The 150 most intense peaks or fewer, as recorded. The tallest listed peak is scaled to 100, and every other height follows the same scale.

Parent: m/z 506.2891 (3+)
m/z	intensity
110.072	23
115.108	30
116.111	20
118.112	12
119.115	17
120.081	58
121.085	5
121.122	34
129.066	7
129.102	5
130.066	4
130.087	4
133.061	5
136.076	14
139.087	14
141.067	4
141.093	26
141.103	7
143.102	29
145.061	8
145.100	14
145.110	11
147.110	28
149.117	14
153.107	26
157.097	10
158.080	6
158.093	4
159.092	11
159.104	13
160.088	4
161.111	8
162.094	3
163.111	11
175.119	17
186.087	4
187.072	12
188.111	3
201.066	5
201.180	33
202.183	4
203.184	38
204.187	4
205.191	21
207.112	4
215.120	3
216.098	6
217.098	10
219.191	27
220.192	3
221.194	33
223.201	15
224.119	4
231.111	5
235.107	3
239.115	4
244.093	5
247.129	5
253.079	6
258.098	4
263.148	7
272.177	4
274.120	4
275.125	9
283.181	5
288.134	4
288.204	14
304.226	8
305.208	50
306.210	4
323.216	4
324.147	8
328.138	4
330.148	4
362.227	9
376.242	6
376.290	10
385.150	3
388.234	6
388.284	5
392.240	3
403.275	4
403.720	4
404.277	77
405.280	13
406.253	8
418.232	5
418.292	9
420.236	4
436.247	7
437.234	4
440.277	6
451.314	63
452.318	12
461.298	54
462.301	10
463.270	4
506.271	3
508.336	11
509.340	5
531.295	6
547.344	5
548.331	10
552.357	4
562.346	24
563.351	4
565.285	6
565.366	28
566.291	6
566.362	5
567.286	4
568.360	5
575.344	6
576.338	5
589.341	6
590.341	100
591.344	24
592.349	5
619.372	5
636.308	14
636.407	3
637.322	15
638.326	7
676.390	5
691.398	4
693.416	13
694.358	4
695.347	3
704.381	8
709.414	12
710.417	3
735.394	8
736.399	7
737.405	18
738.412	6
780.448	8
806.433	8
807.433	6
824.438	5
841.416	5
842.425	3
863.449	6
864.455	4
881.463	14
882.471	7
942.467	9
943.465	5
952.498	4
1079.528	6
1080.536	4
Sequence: [iTRAQ8plex]-VGEFSGANK[iTRAQ8plex]
Confidence: confident
Other contenders: n/a
Modified residues: an iTRAQ 8-plex tag on the N-terminus and an iTRAQ 8-plex tag on K9 | Molecular formula: C53[13C]14H109N17[15N]2O20 | Calculated mass: 1515.8507 Da | Explained intensity: 43% | Bonds covered: 8 of 8 | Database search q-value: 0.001 | Observed mass: 1515.845 Da | Order not fixed by the main ion series: none
Annotated peaks: 115.108 [reporter ion], 116.111 [reporter ion], 118.112 [reporter ion], 119.115 [reporter ion], 121.122 [reporter ion], 216.098 [int. SGA], 283.181 [y2++], 305.208 [intact tag], 306.210 [intact tag iso1], 376.290 [a1], 404.277 [b1], 405.280 [b1 iso1], 451.314 [y1], 452.318 [y1 iso1], 461.298 [b2], 462.301 [b2 iso1], 547.344 [y2-H2O], 548.331 [y2-NH3], 562.346 [a3], 563.351 [a3 iso1], 565.366 [y2], 590.341 [b3], 591.344 [b3 iso1], 592.349 [b3 iso2], 619.372 [y3-NH3], 676.390 [y4-NH3], 693.416 [y4], 709.414 [a4], 710.417 [a4 iso1], 737.405 [b4], 738.412 [b4 iso1], 780.448 [y5], 806.433 [b5-H2O], 807.433 [b5-H2O iso1], 824.438 [b5], 863.449 [b6-H2O], 864.455 [b6-H2O iso1], 881.463 [b6], 882.471 [b6 iso1], 952.498 [b7]

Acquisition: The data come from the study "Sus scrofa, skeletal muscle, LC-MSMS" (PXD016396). The biological material was derived from Sus scrofa domesticus. Conditions of this sample: run type: fraction series; strain: Duroc x Landrace x Large White crossbred; material: longissimus dorsi skeletal muscle; multiplexed diets: control (1.31% lysine), lysine deficiency (0.83% lysine), lysine rescue, pooled reference; fraction: 12. Digestion of the proteins employed trypsin. MS instrument: Orbitrap Fusion | fragmentation: HCD.